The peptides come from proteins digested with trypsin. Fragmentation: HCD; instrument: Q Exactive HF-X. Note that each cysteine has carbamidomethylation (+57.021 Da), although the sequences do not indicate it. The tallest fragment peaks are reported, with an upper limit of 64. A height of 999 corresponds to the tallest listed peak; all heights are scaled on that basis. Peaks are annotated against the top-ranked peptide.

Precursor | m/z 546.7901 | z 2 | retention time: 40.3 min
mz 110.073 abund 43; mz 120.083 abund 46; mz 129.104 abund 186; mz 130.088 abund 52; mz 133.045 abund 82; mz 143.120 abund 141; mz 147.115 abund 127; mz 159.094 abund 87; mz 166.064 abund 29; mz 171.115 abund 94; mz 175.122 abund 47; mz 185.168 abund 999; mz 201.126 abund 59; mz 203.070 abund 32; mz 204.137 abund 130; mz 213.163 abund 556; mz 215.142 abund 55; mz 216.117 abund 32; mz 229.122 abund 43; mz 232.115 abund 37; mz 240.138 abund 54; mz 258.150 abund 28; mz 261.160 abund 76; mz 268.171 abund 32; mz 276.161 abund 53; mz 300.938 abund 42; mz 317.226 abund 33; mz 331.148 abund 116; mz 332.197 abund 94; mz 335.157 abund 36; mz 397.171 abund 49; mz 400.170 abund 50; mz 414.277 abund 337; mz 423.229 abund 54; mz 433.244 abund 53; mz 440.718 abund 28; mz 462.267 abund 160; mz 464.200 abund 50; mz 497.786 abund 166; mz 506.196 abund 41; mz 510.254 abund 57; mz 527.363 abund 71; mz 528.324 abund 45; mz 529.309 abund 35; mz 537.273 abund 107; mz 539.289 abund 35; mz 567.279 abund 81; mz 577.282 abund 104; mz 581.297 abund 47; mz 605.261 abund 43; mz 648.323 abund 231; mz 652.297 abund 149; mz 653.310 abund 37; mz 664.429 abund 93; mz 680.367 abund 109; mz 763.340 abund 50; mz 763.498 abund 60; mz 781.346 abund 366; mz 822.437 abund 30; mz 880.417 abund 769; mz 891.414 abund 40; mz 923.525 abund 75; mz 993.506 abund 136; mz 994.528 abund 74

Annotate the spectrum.
147.115 [y1]; 276.161 [y2]; 423.229 [y3]; 537.273 [y4]; 652.297 [y5]; 781.346 [y6]; 880.417 [y7]; 993.506 [y8]; 213.163 [b2]; 129.104 [y1-H2O]; 130.088 [y1-NH3]; 258.150 [y2-H2O]; 763.340 [y6-H2O]; 185.168 [a2]; 201.126 [VE-CO internal]; 229.122 [VE internal]; 506.196 [EDNF internal]; 120.083 [immonium F]

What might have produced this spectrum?
* VLVEDNFEK [99%]
Probably mixed in: VACVHIPLGK/2 at m/z 547.32, with 171.115 [b2]; 204.137 [y2]; 331.148 [b3]; 414.277 [y4]; 527.363 [y5]; 567.279 [b5]; 680.367 [b6]; 763.498 [y7]; 923.525 [y8]